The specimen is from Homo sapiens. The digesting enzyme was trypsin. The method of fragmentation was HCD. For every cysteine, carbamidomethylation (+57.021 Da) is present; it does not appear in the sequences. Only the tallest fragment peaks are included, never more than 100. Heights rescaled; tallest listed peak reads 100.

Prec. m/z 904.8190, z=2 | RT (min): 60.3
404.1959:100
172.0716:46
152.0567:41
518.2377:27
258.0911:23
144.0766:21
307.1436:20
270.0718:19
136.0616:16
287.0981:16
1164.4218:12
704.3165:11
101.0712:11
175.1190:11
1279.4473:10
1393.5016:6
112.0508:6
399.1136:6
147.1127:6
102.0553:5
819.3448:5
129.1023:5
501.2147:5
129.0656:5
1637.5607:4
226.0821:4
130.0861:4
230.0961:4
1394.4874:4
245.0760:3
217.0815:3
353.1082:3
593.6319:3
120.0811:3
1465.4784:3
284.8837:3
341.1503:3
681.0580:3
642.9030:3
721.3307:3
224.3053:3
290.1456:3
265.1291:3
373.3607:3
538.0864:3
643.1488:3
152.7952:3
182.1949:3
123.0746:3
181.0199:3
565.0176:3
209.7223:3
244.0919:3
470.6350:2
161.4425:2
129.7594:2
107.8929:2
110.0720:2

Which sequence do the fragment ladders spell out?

Precursor (2+) at m/z 904.8190: neutral mass 1807.623 Da.

For the y series, read from the C-terminus and start from water plus a proton (19.018):
y1 147.1127: +128.0949 = K
y2 307.1436: +160.0309 = C(+57.02)
y3 404.1959: +97.0523 = P
y4 518.2377: +114.0418 = N
y5 704.3165: +186.0788 = W
y6 819.3448: +115.0283 = D
y(n) 1164.4218: +345.0770 = an unread stretch
y(n) 1279.4473: +115.0255 = D
y(n) 1393.5016: +114.0543 = N
y(n) 1637.5607: +244.0591 = perhaps D + E (order unknown)
Mass difference, last y ion to MH+: 171.07 = perhaps G + N (order unknown)

b series from the N-terminal end, starting value H+ (1.007):
b(n) 172.0716: +171.0643 = perhaps G + N (order unknown)
b(n) 287.0981: +115.0265 = D

b 287.0981 plus y 1393.5016 differs from the neutral mass plus two protons by 129.04 = E

Reading, N- to C-terminus: [gap 171.0643]DEND[gap 345.0770]DWNPCK (unresolved stretches are given as masses).

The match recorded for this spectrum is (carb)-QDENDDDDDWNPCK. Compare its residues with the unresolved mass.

171.0643: (carb)-Q, 171.064 by calculation
345.0770: DDD, 345.081 by calculation
The whole peptide comes to 1807.623 Da, against 1807.623 measured.

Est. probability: 99%
Fragment annotation: y1 = 147.1127, y2 = 307.1436, y3 = 404.1959, y4 = 518.2377, y5 = 704.3165, y6 = 819.3448, y9 = 1164.4218, y10 = 1279.4473, y11 = 1393.5016, y13 = 1637.5607, b1 = 172.0716, b2 = 287.0981, y1-H2O = 129.1023, y1-NH3 = 130.0861, y4-NH3 = 501.2147, b2-NH3 = 270.0718, b3-NH3 = 399.1136, a1 = 144.0766, int DE-CO = 217.0815, int EN-H2O = 226.0821, int PC-CO = 230.0961, int EN = 244.0919, int DE = 245.0760, int PC = 258.0911, Imm-Q = 101.0712, Imm-E = 102.0553